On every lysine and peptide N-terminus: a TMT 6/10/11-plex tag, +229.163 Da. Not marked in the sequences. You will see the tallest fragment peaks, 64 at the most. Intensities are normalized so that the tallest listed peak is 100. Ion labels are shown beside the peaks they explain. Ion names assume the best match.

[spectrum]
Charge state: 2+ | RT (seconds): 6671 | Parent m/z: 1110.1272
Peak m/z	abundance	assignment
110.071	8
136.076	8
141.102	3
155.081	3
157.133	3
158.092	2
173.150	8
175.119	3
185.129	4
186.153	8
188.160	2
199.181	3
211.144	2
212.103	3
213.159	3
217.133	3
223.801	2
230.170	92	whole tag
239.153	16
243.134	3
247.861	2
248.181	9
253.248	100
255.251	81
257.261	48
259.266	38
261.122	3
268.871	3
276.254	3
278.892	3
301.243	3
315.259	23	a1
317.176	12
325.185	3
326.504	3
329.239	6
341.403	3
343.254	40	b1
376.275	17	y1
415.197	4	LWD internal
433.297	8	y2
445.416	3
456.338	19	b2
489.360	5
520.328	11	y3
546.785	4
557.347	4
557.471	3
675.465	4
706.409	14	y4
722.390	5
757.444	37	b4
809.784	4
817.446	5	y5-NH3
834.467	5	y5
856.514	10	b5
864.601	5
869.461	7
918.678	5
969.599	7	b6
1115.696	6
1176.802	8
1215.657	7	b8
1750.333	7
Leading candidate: ILWDVLMDAVQWSGK (prob. 90%)
Calculated monoisotopic mass: 2218.2226 Da
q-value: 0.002
Taxon: Pisum sativum
Precursor neutral mass: 2218.240 Da

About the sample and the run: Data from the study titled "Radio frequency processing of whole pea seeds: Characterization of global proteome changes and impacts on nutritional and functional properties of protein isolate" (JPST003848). This sample is of Lathyrus oleraceus subsp. oleraceus origin. Peptides were generated by digestion with trypsin. MS instrument: Q Exactive.